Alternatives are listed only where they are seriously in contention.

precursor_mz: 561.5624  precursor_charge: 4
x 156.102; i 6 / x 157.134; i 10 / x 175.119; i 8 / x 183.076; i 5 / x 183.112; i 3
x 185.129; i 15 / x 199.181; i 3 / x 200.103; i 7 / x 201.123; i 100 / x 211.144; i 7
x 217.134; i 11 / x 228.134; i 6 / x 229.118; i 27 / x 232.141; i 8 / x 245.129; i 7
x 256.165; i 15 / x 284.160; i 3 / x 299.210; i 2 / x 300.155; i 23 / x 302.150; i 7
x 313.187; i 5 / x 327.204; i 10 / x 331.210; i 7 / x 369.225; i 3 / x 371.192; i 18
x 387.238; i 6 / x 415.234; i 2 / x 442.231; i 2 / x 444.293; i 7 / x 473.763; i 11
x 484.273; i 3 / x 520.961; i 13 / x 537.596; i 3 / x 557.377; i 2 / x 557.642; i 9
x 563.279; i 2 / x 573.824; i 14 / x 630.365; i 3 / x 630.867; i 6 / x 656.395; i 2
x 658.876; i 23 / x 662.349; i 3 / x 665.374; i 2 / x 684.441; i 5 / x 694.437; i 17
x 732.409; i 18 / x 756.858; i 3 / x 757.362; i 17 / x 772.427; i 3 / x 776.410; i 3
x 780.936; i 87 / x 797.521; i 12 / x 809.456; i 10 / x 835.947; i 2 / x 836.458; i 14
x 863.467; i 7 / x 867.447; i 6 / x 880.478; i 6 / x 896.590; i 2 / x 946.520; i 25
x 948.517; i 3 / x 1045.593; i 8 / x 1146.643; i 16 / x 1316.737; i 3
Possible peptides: {"DIAAIAQPFGITVHDHLIVGR": "99%"}
Modifications: none; Matched intensity: 81%; Cleavages seen: 18 of 20; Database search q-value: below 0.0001; Neutral mass: 2242.220 Da; Order taken from the database: D1-I2, A6-Q7
Peaks accounted for:
* 157.134 = int(IA-CO)
* 175.119 = y1
* 185.129 = int(IA)
* 200.103 = int(AQ)
* 201.123 = a2
* 217.134 = int(PF-CO)
* 229.118 = b2
* 232.141 = y2
* 245.129 = int(PF)
* 256.165 = int(IAA)
* 300.155 = b3
* 302.150 = int(PFG)
* 313.187 = int(IAQ)
* 327.204 = int(AAIA)
* 331.210 = y3
* 371.192 = b4
* 415.234 = int(PFGI)
* 444.293 = y4
* 473.763 = y8^2
* 484.273 = b5
* 520.961 = y14^3
* 557.377 = y5
* 573.824 = y10^2
* 630.365 = y11^2
* 658.876 = y12^2
* 694.437 = y6
* 732.409 = y13^2
* 772.427 = y14-NH3^2
* 780.936 = y14^2
* 809.456 = y7
* 836.458 = y15-NH3^2
* 880.478 = y16^2
* 946.520 = y8
* 1045.593 = y9
* 1146.643 = y10
* 1316.737 = y12

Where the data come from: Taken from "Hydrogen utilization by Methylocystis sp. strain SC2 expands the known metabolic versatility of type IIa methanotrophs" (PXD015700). Origin (species): Methylocystis hydrogenophila. Sample conditions: strain: SC2; material: cells. Digestion enzyme: trypsin. Data were collected on Q Exactive.